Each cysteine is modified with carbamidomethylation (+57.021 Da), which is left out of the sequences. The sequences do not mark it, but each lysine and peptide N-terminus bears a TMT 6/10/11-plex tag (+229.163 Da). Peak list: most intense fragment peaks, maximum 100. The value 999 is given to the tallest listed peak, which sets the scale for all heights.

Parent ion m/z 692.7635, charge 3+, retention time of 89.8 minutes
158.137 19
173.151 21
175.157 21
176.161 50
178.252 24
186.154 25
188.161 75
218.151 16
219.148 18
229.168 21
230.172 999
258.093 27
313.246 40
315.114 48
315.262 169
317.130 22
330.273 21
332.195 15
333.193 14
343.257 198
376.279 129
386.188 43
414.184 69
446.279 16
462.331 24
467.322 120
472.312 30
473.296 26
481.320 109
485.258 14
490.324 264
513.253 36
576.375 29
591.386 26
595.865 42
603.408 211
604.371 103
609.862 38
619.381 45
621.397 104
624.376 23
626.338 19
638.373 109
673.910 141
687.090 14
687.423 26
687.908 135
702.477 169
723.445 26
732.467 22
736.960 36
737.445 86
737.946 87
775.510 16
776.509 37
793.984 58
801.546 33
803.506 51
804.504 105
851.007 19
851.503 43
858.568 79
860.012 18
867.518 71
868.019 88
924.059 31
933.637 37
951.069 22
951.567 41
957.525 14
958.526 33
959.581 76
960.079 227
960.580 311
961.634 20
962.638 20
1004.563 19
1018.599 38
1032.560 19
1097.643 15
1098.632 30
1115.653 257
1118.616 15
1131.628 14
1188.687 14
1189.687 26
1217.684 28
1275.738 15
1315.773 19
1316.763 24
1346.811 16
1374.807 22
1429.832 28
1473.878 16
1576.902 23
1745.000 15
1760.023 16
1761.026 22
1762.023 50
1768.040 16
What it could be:
* IFNKPCGVVLNK, probability 0.99
Modified residues: only the fixed ones
Theoretical neutral mass: 2075.2534 Da
Precursor mass error: +7.4 ppm
Cleavages seen: 11 of 11
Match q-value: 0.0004
Taxon: Desulfitobacterium hafniense
Precursor neutral mass: 2075.269 Da
Order not shown by the fragments: none
Explained peaks: whole tag at 230.17; int. PCG at 315.11; a1 at 315.26; int. CGV at 317.13; b1 at 343.26; y1 at 376.28; int. PCGV at 414.18; a2 at 462.33; b2-H2O at 472.31; y2-NH3 at 473.30; b4++ at 481.32; b2 at 490.32; int. PCGVV at 513.25; a3 at 576.38; y3 at 603.41; b3 at 604.37; b6++ at 609.86; int. FNK at 619.38; int. PCGVVL at 626.34; b7++ at 638.37; p-NH3+++ at 687.09; p-NH3+++ iso1 at 687.42; b8++ at 687.91; y4 at 702.48; y9++ at 736.96; b9++ at 737.45; b9++ iso1 at 737.95; b10++ at 793.98; y5 at 801.55; b11++ at 851.01; y6 at 858.57; y11++ at 867.52; y11++ iso1 at 868.02; a4 at 933.64; b4 at 961.63; b4 iso1 at 962.64; y7 at 1018.60; y8-NH3 at 1098.63; y8 at 1115.65; b7 at 1275.74; a8 at 1346.81; b8 at 1374.81; b9 at 1473.88

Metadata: Species: Desulfitobacterium hafniense DCB-2. Experimental condition: strain: DCB-2; material: cells; extract: OFF-Gel peptide fraction; fraction: 12. Proteins were subjected to digestion with trypsin. Instrument: Orbitrap Fusion Lumos (fragmentation by HCD).